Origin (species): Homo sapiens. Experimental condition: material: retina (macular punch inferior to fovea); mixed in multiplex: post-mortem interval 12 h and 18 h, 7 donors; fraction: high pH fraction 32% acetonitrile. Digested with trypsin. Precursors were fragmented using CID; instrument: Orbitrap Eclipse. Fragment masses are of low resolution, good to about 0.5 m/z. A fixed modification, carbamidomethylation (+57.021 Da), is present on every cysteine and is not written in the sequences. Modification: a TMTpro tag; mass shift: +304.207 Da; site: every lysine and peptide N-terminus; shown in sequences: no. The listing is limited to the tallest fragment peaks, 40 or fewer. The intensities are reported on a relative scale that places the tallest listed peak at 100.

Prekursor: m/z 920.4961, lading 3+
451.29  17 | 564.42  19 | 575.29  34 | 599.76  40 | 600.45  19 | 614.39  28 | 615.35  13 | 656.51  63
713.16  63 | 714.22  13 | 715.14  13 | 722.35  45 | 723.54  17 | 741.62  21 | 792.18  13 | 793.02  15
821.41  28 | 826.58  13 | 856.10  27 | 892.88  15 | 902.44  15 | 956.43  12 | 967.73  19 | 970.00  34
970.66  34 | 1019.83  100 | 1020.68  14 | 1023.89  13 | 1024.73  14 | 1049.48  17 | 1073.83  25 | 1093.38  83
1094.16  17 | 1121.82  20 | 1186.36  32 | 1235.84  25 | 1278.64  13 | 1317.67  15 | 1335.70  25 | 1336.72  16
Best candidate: GHMLADVVAIIGTQDIVFGEVDR
Chance of being right: 99%
Modifications: only the fixed ones
Theoretical neutral mass: 2758.4648 Da
Matched intensity: 71%
Bond coverage: 13 of 22
Explained peaks:
ion	m/z
b8(2+)	564.42
y5	575.29
b9(2+)	599.76
b10(2+)	656.51
b11(2+)	713.16
y6	722.35
y6 iso1	723.54
b12(2+)	741.62
b13(2+)	792.18
y7	821.41
b14(2+)	856.10
b16(2+)	970.00
b17(2+)	1019.83
y9	1049.48
b18(2+)	1093.38
b19(2+)	1121.82
b20(2+)	1186.36
b21(2+)	1235.84
y11	1278.64
y12-18	1317.67
y12	1335.70
y12 iso1	1336.72